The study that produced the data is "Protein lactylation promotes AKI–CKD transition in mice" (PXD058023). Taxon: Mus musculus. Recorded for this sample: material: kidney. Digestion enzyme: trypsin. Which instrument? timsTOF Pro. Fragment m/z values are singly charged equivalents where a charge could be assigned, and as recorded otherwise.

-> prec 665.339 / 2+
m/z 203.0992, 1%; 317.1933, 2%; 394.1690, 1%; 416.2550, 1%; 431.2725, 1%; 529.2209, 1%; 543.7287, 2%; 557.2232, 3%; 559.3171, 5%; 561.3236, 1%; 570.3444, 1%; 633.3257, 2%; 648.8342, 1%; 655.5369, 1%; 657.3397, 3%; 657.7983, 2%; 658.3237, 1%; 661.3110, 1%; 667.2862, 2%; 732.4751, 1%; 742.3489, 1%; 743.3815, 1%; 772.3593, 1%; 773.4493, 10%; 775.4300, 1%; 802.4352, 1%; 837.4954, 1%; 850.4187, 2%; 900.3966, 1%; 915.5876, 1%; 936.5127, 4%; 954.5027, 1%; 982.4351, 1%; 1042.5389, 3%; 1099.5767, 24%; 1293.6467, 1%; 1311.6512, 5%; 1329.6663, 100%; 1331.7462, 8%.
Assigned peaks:
a2 203.0992
y3 317.1933
b4 557.2232
y5 559.3171
y6 773.4493
b6 900.3966
y7 936.5127
y8 1099.5767
prec 1329.6663
Best hit: TEYYK(hib)ELAAR
Probability: 90%
Mods: hydroxyisobutyrylation on K5 | Elemental formula: C60H92N14O20 | Calculated monoisotopic mass: 1328.6612 Da | Explained intensity: 73% | Bonds covered: 6 of 9 | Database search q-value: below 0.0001 | Taxon: Mus musculus